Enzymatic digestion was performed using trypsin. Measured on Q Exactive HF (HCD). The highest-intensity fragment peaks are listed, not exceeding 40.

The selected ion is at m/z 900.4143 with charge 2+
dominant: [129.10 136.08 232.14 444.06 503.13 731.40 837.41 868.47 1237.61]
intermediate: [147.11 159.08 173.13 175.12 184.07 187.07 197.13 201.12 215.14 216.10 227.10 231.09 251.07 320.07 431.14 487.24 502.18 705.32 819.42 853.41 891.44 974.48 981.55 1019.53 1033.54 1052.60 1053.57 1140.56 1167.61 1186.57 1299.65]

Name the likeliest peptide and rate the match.
DAEDAMDALHGTIIDGR - 99%

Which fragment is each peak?
- y_1, 175.12
- y_2, 232.14
- y_7, 731.40
- y_8, 868.47
- y_9, 981.55
- y_10, 1052.60
- y_11, 1167.61
- b_2, 187.07
- b_4, 431.14
- b_5, 502.18
- a_2, 159.08

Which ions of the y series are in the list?
y1, y2, y7, y8, y9, y10 and y11.